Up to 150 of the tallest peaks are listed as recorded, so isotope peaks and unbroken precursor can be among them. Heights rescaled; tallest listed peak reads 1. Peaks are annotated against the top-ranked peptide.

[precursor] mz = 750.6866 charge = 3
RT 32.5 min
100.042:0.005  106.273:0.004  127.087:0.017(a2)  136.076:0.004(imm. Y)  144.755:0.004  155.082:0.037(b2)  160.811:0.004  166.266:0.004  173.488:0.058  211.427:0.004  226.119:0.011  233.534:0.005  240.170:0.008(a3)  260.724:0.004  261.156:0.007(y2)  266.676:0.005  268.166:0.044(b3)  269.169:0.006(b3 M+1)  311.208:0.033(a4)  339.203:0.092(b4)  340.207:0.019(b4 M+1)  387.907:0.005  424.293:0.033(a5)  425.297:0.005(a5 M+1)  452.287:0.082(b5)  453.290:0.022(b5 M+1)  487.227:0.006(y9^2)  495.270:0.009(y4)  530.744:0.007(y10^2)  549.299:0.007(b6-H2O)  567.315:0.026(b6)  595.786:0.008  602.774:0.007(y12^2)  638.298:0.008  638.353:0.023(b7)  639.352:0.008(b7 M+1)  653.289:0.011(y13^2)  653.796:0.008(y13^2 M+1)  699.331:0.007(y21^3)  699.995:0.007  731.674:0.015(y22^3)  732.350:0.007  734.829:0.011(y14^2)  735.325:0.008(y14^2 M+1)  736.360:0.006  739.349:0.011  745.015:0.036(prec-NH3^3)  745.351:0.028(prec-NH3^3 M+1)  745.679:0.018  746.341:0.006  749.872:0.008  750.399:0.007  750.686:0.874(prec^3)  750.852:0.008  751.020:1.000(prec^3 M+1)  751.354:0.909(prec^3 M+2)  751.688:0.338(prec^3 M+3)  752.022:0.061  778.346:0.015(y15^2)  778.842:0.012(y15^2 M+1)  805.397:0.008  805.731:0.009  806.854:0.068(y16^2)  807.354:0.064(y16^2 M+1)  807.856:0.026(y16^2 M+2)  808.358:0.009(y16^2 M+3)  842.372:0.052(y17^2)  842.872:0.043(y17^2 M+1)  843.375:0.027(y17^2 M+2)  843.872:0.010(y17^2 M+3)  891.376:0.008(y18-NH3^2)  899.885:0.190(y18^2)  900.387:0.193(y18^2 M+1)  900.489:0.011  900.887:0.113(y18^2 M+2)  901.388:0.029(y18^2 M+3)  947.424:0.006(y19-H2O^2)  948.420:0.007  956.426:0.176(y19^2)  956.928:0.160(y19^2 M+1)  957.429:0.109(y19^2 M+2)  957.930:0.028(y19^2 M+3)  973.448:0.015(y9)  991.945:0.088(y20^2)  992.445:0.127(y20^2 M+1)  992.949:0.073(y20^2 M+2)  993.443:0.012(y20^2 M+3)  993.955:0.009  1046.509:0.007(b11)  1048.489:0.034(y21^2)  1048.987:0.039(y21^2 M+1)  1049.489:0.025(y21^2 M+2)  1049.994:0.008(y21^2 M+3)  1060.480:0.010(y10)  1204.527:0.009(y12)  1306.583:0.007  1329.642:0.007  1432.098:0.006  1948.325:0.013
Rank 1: GPLAIDAGSYTGSSGGYNSPHNK [high]
Mods: none | Molecular formula: C96H144N28O35 | Mass error: +1.4 ppm | Intensity explained: 94% | Cleavages seen: 15 of 22 | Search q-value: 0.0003 | Precursor neutral mass: 2249.038 Da | Order taken from the database: G12-S13, G15-S19, P20-H21, N22-K23

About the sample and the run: For digestion, trypsin was used. Acquisition: HCD on Orbitrap Fusion.